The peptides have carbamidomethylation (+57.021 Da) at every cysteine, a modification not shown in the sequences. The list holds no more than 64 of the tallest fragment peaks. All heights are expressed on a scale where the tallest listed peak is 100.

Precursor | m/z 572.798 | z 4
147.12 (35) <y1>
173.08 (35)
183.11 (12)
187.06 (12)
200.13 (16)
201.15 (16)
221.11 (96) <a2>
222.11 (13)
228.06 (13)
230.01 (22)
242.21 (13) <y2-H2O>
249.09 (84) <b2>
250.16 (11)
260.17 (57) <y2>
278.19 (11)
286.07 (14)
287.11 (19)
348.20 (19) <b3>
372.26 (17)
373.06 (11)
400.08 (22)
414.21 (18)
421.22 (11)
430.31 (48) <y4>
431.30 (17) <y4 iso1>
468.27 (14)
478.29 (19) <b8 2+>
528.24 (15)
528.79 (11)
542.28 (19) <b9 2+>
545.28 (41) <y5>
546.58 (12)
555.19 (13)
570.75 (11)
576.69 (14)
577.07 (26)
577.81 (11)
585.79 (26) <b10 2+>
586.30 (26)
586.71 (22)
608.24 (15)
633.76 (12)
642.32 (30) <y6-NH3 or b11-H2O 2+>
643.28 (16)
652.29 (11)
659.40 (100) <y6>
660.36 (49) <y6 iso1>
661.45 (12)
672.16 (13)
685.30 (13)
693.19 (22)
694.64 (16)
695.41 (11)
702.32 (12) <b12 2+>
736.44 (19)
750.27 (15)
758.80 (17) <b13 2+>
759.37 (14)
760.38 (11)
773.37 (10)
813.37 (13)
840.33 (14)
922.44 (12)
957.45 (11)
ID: TFVKNIHDQSMTNINDGLLK, probability 0.99
Modifications: none
Molecular formula: C99H162N28O32S
Monoisotopic mass: 2287.1631 Da
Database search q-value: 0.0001
Species: Mus musculus

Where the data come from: The sample was prepared from Mus musculus. The peptides result from digestion with trypsin. Fragments were measured at unit resolution, so match them within 0.5 m/z.